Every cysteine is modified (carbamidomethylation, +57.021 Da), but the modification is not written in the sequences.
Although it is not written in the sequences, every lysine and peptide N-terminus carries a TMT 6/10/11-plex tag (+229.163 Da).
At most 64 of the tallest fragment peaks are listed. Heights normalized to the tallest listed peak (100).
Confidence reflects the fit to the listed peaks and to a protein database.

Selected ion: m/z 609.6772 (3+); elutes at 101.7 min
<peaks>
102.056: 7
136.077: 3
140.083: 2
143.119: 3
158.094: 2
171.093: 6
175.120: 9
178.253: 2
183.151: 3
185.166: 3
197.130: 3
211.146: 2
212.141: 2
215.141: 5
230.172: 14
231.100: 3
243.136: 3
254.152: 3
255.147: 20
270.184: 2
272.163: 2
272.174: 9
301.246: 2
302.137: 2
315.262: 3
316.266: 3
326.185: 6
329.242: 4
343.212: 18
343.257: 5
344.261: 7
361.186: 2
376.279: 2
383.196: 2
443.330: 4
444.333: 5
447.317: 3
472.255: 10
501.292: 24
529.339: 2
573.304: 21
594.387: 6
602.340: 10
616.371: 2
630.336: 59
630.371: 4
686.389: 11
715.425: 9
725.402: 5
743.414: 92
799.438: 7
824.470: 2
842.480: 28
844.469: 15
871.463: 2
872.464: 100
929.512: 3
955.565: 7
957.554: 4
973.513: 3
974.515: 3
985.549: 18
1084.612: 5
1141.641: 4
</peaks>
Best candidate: VGDEIEIVGLTEAPR [high]
Formula: C77[13C]4H136N19[15N]O27
Mass error: +6.0 ppm
Matched intensity: 84%
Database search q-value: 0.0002
Organism: Desulfitobacterium hafniense
Measured neutral mass: 1826.010 Da
Assigned peaks:
<peaks>
102.056: 7 (immonium E)
136.077: 3 (?)
140.083: 2 (?)
143.119: 3 (?)
158.094: 2 (y_1-NH3+)
171.093: 6 (?)
175.120: 9 (y_1+)
178.253: 2 (?)
183.151: 3 (?)
185.166: 3 (?)
197.130: 3 (LT-H2O internal)
211.146: 2 (?)
212.141: 2 (?)
215.141: 5 (LT internal)
230.172: 14 (cleaved tag)
231.100: 3 (TE internal)
243.136: 3 (EI internal)
254.152: 3 (GLT-H2O internal)
255.147: 20 (y_2-NH3+)
270.184: 2 (IVG internal)
272.163: 2 (GLT internal)
272.174: 9 (y_2+)
301.246: 2 (a_1+)
302.137: 2 (TEA internal)
315.262: 3 (?)
316.266: 3 (?)
326.185: 6 (y_3-NH3+)
329.242: 4 (b_1+)
343.212: 18 (y_3+)
343.257: 5 (?)
344.261: 7 (?)
361.186: 2 (?)
376.279: 2 (?)
383.196: 2 (?)
443.330: 4 (?)
444.333: 5 (?)
447.317: 3 (?)
472.255: 10 (y_4+)
501.292: 24 (b_3+)
529.339: 2 (?)
573.304: 21 (y_5+)
594.387: 6 (?)
602.340: 10 (a_4+)
616.371: 2 (?)
630.336: 59 (b_4+)
630.371: 4 (?)
686.389: 11 (y_6+)
715.425: 9 (a_5+)
725.402: 5 (?)
743.414: 92 (b_5+)
799.438: 7 (?)
824.470: 2 (y_8-H2O+)
842.480: 28 (y_8+)
844.469: 15 (a_6+)
871.463: 2 (?)
872.464: 100 (b_6+)
929.512: 3 (?)
955.565: 7 (y_9+)
957.554: 4 (a_7+)
973.513: 3 (?)
974.515: 3 (?)
985.549: 18 (b_7+)
1084.612: 5 (b_8+)
1141.641: 4 (b_9+)
</peaks>

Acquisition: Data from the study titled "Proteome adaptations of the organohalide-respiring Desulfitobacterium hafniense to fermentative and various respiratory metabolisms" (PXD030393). Origin (species): Desulfitobacterium hafniense DCB-2. Recorded for this sample: strain: DCB-2; material: cells; extract: OFF-Gel peptide fraction; fraction: 01. Digestion protease: trypsin. Note that the data were acquired on Orbitrap Fusion Lumos with HCD fragmentation.